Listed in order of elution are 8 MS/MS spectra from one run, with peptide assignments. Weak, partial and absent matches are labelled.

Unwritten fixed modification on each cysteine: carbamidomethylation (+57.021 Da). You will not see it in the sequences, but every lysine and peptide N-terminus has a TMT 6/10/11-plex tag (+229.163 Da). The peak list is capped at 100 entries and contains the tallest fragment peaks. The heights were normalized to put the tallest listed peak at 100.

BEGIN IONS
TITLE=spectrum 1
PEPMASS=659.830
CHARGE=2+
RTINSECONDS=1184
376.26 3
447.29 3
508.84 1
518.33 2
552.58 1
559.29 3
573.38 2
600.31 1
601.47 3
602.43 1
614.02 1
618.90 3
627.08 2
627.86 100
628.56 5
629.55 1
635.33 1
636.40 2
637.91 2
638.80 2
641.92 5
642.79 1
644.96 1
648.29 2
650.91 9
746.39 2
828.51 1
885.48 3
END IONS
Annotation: 573.38 b(3), 650.91 prec-18(2+)
Best match: TLESM[Oxidation]SSYR
Estimated confidence: possible

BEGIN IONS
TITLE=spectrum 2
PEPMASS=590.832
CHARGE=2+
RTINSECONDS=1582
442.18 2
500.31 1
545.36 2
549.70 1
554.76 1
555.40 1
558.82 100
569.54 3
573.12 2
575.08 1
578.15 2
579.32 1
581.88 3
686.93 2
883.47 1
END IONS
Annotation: 581.88 prec-18(2+)
Best match: M[Oxidation]SAATVLSR
Estimated confidence: possible

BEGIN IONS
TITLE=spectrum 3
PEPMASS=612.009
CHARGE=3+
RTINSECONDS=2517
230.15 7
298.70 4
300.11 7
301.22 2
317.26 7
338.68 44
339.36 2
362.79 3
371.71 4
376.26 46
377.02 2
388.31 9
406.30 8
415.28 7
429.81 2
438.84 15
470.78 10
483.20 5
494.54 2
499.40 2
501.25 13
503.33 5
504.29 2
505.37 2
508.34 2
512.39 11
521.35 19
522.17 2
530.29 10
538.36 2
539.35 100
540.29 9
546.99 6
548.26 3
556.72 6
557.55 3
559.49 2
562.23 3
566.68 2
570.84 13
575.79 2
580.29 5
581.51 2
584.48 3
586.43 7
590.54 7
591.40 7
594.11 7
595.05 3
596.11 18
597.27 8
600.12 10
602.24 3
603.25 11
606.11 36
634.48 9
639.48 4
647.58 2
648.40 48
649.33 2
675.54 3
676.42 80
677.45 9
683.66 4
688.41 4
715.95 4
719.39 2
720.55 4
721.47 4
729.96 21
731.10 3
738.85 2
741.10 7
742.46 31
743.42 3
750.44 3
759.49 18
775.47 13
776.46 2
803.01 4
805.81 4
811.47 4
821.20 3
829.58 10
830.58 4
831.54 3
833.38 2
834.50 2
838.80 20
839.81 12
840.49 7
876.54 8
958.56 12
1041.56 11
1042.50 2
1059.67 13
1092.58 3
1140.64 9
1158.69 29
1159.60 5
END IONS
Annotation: 376.26 y(1), 539.35 y(2), 676.42 y(3), 338.68 y(3)(2+), 775.47 y(4), 388.31 y(4)(2+), 876.54 y(5), 438.84 y(5)(2+), 503.33 y(6)(2+), 1092.58 y(7), 759.49 y(11)(2+), 317.26 b(1), 501.25 b(3), 742.46 b(5), 829.58 b(6), 415.28 b(6)(2+), 958.56 b(7), 1059.67 b(8), 530.29 b(8)(2+), 1158.69 b(9), 648.40 b(10)(2+), 729.96 b(11)(2+), 811.47 b(6)-18, 470.78 b(7)-18(2+), 1041.56 b(8)-18, 1140.64 b(9)-18, 570.84 b(9)-18(2+), 521.35 y(2)-18 or b(8)-18(2+), 606.11 prec-18(3+), 540.29 y(2) iso1, 677.45 y(3) iso1, 743.42 b(5) iso1, 776.46 y(4) iso1, 830.58 b(6) iso1, 1159.60 b(9) iso1
Best match: SPSLQSETVHYK
Estimated confidence: confident
Calculated monoisotopic mass: 1833.0038 Da; Bonds covered: 9 of 11; Stretches of unproven order: P2-S3, L4-Q5

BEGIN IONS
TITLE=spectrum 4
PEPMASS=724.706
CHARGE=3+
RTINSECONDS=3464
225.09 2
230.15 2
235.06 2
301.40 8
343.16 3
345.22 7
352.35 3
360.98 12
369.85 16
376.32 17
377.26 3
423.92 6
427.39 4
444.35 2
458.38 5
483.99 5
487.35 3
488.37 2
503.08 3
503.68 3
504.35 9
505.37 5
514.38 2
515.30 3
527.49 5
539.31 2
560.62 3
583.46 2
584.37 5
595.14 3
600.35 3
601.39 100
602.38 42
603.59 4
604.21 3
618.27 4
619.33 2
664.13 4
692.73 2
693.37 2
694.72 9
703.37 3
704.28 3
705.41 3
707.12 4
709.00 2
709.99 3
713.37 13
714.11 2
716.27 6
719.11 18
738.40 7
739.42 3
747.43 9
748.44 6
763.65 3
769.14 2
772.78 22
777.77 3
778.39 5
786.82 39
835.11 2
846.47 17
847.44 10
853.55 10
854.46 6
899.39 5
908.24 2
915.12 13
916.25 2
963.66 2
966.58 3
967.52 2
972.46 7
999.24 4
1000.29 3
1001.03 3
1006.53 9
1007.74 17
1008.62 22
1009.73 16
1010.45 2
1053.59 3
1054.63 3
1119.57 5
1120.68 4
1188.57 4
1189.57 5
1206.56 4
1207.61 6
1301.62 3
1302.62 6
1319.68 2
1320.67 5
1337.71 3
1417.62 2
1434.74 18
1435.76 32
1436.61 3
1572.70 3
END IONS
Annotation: 376.32 y(1), 504.35 y(2), 601.39 y(3), 369.85 y(4)(2+), 853.55 y(5), 966.58 y(6), 1053.59 y(7), 527.49 y(7)(2+), 713.37 y(10)(2+), 345.22 b(1), 618.27 b(4), 747.43 b(5), 846.47 b(6), 1006.53 b(7), 1119.57 b(8), 1206.56 b(9), 1319.68 b(10), 1434.74 b(11), 786.82 b(12)(2+), 487.35 y(2)-17, 583.46 y(3)-18, 600.35 b(4)-18, 1188.57 b(9)-18, 719.11 prec-18(3+), 377.26 y(1) iso1, 602.38 y(3) iso1, 619.33 b(4) iso1, 748.44 b(5) iso1, 847.44 b(6) iso1, 854.46 y(5) iso1, 967.52 y(6) iso1, 1120.68 b(8) iso1
Best match: DGSEEVCLSIDHPQK
Estimated confidence: confident
Calculated monoisotopic mass: 2171.0934 Da; Bonds covered: 12 of 14; Stretches of unproven order: G2-E4

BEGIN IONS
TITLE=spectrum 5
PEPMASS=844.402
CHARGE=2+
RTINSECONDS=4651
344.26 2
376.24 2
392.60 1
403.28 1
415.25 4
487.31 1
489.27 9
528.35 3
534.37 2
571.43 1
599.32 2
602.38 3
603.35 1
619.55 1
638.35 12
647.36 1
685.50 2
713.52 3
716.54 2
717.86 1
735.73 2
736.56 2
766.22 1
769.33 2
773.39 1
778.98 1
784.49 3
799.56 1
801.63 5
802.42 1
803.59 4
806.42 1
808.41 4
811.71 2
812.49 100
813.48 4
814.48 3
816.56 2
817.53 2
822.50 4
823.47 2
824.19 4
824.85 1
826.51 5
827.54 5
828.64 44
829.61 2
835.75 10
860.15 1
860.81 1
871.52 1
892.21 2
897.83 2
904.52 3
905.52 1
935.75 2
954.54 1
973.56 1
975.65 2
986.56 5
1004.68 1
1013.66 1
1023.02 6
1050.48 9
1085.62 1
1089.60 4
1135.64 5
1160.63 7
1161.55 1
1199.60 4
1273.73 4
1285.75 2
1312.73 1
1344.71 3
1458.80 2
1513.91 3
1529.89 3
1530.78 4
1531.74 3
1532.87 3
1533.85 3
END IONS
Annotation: 376.24 y(3), 638.35 y(5), 1199.60 y(9), 489.27 b(3), 822.50 b(5), 1050.48 b(7), 835.75 prec-18(2+), 823.47 b(5) iso1
Best match: SGDWM[Oxidation]IDYVSNR
Estimated confidence: probable
Calculated monoisotopic mass: 1686.7875 Da; Bonds covered: 4 of 11; Stretches of unproven order: S1-D3, W4-M5, I6-D7, Y8-V9, S10-R12

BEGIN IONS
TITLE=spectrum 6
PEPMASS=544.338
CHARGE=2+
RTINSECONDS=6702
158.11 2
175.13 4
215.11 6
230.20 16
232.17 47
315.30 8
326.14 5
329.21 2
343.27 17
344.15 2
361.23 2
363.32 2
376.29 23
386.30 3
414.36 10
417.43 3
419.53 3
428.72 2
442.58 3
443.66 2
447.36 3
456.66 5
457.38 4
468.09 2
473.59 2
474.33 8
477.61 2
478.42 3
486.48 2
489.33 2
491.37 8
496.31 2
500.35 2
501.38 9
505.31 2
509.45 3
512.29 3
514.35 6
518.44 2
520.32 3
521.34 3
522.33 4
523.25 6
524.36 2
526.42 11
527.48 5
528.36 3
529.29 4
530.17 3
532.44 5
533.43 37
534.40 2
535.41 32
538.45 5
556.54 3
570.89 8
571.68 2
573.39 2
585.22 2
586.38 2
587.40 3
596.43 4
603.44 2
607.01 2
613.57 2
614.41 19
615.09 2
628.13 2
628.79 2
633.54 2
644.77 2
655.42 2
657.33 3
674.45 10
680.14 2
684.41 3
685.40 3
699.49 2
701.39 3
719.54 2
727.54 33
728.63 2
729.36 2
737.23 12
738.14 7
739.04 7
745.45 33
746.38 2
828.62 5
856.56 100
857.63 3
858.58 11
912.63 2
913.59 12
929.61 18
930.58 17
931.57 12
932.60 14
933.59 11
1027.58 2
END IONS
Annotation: 175.13 y(1), 232.17 y(2), 361.23 y(3), 474.33 y(4), 587.40 y(5), 674.45 y(6), 745.45 y(7), 343.27 b(1), 414.36 b(2), 501.38 b(3), 614.41 b(4), 727.54 b(5), 856.56 b(6), 913.59 b(7), 158.11 y(1)-17, 215.11 y(2)-17, 596.43 b(4)-18, 315.30 a(1), 386.30 a(2), 828.62 a(6), 535.41 prec-18(2+), 728.63 b(5) iso1, 746.38 y(7) iso1, 857.63 b(6) iso1
Best match: LASLLEGR
Estimated confidence: confident
Calculated monoisotopic mass: 1086.6600 Da; Bonds covered: 7 of 7; Stretches of unproven order: none

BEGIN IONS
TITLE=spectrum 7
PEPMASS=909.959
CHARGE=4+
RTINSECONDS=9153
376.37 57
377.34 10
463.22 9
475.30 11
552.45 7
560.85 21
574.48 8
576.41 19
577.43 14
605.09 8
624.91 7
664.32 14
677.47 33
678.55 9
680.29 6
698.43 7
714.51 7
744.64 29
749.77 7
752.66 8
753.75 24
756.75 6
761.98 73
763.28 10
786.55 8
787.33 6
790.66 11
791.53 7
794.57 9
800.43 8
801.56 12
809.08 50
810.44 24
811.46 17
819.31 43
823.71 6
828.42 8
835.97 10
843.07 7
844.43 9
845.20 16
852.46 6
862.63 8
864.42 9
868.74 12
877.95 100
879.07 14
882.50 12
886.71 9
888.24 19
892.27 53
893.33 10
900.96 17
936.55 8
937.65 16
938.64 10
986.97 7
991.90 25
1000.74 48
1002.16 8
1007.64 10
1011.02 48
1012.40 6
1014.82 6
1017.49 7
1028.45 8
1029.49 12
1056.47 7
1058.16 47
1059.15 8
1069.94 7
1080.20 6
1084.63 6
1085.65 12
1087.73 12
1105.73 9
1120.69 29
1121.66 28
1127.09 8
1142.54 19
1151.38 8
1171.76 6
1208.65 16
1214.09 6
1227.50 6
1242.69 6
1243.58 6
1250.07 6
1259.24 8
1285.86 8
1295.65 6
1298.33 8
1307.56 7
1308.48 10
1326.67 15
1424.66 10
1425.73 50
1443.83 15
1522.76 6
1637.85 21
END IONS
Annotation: 376.37 y(1), 463.22 y(2), 664.32 y(4), 1120.69 y(8), 624.91 y(9)(2+), 809.08 y(13)(2+), 1000.74 y(17)(2+), 1058.16 y(18)(2+), 1171.76 y(20)(2+), 763.28 b(5), 892.27 b(6), 1208.65 b(9), 1295.65 b(10), 1522.76 b(12), 761.98 b(12)(2+), 1637.85 b(13), 1011.02 b(17)(2+), 794.57 y(5)-17, 1002.16 b(17)-18(2+), 377.34 y(1) iso1, 893.33 b(6) iso1
Best match: TPSTM[Oxidation]ENDSSNLDPSQAPSLAQPLVFSNSK
Estimated confidence: confident
Calculated monoisotopic mass: 3635.8031 Da; Bonds covered: 12 of 29; Stretches of unproven order: T1-M5, N7-S9, N11-L12, P14-A17, P18-A21, P23-F26, S27-N28

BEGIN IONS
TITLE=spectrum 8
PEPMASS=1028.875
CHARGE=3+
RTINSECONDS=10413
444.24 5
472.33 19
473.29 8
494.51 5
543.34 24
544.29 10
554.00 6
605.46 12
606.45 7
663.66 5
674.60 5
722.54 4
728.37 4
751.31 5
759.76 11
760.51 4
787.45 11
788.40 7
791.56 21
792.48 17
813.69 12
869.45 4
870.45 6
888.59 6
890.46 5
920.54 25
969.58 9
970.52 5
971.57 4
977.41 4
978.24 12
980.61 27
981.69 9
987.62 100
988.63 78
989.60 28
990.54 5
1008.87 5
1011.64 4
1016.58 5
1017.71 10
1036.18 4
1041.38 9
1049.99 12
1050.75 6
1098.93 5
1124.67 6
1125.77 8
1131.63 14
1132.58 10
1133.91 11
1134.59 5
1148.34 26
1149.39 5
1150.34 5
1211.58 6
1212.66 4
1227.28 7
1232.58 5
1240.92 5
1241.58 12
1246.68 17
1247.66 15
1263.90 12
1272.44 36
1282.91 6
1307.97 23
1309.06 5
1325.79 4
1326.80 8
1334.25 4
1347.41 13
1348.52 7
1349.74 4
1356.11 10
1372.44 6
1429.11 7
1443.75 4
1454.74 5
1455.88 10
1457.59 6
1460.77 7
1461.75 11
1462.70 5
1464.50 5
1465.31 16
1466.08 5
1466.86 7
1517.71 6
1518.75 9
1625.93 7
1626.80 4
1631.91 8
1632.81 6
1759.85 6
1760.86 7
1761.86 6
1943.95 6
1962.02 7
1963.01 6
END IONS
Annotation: 605.46 y(3), 791.56 y(4), 987.62 y(6), 494.51 y(6)(2+), 1124.67 y(7), 1325.79 y(9), 1454.74 y(10), 869.45 y(13)(2+), 472.33 b(2), 543.34 b(3), 787.45 b(5), 888.59 b(6), 1016.58 b(7), 1131.63 b(8), 1246.68 b(9), 1460.77 b(11), 1517.71 b(12), 759.76 b(12)(2+), 1759.85 b(14), 1049.99 b(17)(2+), 969.58 y(6)-18, 870.45 b(6)-18, 1443.75 b(11)-17, 1943.95 b(16)-17, 444.24 a(2), 544.29 b(3) iso1, 788.40 b(5) iso1, 970.52 y(6)-18 iso1, 988.63 y(6) iso1, 1132.58 b(8) iso1, 1247.66 b(9) iso1, 1760.86 b(14) iso1
Best match: LEAPFTQDDTLGLENSHPVWTQK
Estimated confidence: confident
Calculated monoisotopic mass: 3083.5970 Da; Bonds covered: 16 of 22; Stretches of unproven order: L1-E2, P4-F5, N15-S16, P18-V19, T21-K23

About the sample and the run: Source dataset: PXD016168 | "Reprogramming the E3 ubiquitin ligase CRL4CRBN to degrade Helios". Sample source (organism): Homo sapiens. The sample: run type: fraction series; strain: Jurkat; material: cells; health: T-cell acute lymphoblastic leukemia cell line; time: 4 hours; tmt channels: vehicle (DMSO) x3, ALV1 1 µM, ALV2 1 µM; fraction: 10. Proteins were cut into peptides with trypsin. The measurements used Orbitrap Fusion Lumos as the mass spectrometer and CID for fragmentation. Fragment tolerance: 0.5 m/z.